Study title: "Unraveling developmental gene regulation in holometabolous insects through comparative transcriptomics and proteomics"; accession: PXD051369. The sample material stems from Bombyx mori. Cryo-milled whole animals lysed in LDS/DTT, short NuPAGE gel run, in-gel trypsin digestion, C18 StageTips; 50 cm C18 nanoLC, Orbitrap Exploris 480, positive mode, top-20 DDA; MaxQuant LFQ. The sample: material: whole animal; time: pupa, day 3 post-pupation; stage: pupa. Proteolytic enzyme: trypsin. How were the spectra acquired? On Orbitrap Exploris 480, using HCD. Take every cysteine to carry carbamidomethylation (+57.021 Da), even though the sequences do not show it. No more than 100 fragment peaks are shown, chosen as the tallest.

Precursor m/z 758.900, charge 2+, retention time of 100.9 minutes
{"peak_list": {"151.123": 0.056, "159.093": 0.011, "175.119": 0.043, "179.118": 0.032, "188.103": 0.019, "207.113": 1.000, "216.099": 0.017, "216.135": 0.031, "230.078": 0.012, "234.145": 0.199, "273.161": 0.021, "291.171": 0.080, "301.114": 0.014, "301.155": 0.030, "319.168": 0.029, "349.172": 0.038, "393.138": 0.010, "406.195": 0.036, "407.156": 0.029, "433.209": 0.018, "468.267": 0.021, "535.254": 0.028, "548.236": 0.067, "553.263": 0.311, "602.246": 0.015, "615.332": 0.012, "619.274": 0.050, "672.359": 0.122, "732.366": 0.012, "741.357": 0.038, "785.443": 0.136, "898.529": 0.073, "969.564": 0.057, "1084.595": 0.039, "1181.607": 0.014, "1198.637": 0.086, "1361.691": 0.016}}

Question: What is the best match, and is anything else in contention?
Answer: (+42.01)-LYNDAIIGFGVHR
Estimated confidence: highly likely, 85%

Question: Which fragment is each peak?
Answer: 175.119 = y1, 291.171 = a2, 301.114 = int(NDA), 301.155 = b2-18, 319.168 = b2, 393.138 = int(YND), 433.209 = b3, 468.267 = y4, 548.236 = b4, 602.246 = b5-17, 615.332 = y5, 619.274 = b5, 672.359 = y6, 785.443 = y7, 898.529 = y8, 969.564 = y9, 1084.595 = y10, 1181.607 = y11-17, 1198.637 = y11, 1361.691 = y12

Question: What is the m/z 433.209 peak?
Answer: Ion b3 is the peak at m/z 433.209: the first 3 residues (LYN), charge 1+.